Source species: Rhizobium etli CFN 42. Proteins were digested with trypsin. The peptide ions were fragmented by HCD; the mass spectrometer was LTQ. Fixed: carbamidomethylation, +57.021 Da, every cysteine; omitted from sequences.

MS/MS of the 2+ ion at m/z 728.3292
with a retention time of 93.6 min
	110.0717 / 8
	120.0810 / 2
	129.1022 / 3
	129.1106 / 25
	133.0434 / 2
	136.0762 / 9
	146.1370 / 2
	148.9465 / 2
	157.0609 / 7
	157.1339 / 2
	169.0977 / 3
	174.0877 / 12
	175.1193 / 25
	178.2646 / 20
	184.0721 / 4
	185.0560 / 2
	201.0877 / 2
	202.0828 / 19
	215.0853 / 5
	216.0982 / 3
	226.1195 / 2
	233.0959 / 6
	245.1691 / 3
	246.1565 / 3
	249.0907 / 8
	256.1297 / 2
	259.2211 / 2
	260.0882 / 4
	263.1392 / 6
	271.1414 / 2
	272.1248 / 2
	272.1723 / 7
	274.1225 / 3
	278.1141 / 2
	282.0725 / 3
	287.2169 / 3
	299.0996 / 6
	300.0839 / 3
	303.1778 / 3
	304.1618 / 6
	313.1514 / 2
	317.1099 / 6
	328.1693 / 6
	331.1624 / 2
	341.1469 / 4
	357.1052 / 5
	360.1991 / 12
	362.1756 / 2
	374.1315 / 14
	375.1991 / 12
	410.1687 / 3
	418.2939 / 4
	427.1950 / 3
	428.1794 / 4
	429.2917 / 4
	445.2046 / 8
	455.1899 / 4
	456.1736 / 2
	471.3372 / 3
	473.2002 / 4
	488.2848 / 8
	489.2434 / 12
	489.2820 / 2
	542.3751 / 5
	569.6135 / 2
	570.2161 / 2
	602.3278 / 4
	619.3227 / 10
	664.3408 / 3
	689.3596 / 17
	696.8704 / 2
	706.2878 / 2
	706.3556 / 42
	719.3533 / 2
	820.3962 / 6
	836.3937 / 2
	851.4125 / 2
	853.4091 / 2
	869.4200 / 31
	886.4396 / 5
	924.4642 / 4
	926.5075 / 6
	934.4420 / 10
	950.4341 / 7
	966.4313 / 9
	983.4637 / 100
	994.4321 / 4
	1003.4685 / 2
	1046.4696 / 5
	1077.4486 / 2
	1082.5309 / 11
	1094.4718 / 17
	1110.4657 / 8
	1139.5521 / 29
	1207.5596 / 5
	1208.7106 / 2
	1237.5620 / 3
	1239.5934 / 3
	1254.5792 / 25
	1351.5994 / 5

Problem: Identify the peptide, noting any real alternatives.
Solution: NSDGVNYSMLAER (confident, 99%)

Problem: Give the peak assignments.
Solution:
136.0762 → imm(Y)
174.0877 → a2+
175.1193 → y1+
184.0721 → b2-H2O+
185.0560 → b2-NH3+
201.0877 → internal AE
202.0828 → b2+
260.0882 → internal SDG
271.1414 → internal GVN
272.1248 → internal DGV
278.1141 → internal NY
299.0996 → b3-H2O+
300.0839 → b3-NH3+
304.1618 → y2+
317.1099 → b3+
357.1052 → b4-NH3+
374.1315 → b4+
375.1991 → y3+
445.2046 → a5+
455.1899 → b5-H2O+
456.1736 → b5-NH3+
473.2002 → b5+
488.2848 → y4+
570.2161 → b6-NH3+
619.3227 → y5+
706.3556 → y6+
851.4125 → y7-H2O+
869.4200 → y7+
966.4313 → y8-NH3+
983.4637 → y8+
1082.5309 → y9+
1139.5521 → y10+
1237.5620 → y11-NH3+
1254.5792 → y11+

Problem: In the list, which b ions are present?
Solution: b2, b3, b4 and b5.

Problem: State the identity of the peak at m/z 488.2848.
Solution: The ion y4+ gives the peak at m/z 488.2848; it corresponds to the last 4 residues (LAER), charge 1+.

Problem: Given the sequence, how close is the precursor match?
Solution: The mass error is -1.5 ppm, as the calculated m/z is 728.3303.